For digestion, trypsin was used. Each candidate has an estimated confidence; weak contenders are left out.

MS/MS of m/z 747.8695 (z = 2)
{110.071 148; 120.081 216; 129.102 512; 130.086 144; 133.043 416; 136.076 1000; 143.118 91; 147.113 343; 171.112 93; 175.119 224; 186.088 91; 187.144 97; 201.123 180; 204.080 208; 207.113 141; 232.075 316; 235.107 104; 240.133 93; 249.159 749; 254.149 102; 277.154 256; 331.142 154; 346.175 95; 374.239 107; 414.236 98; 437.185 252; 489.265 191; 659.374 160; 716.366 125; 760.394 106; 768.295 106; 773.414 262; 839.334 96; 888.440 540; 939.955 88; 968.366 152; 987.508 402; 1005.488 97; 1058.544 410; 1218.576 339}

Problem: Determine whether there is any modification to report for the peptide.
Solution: Yes, it bears carbamidomethylation on C3.

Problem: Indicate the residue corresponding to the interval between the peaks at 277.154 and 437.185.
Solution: For a gap of 160.031, the match is cysteine (C) with carbamidomethylation, with residue mass 160.031.

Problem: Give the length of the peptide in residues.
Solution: Number of residues: 13.

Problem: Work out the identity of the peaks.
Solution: {"y1-H2O+": 129.102, "y1-NH3+": 130.086, "C(cam) immonium": 133.043, "Y immonium": 136.076, "int. AV-CO": 143.118, "y1+": 147.113, "int. AV": 171.112, "int. C(cam)A-CO": 204.080, "int. C(cam)A": 232.075, "a2+": 249.159, "b2+": 277.154, "int. C(cam)AV": 331.142, "y3+": 374.239, "b3+": 437.185, "y4+": 489.265, "y6+": 659.374, "y7+": 773.414, "y8+": 888.440, "y9+": 987.508, "y10+": 1058.544, "y11+": 1218.576}

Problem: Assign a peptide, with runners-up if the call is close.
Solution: YLC(cam)AVDNGIDQVK
Assignment confidence: 99%
Could also be: none found

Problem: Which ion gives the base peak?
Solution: Assignment for m/z 136.076: Y immonium, i.e. the immonium ion of tyrosine.

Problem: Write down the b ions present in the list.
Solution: b2 and b3.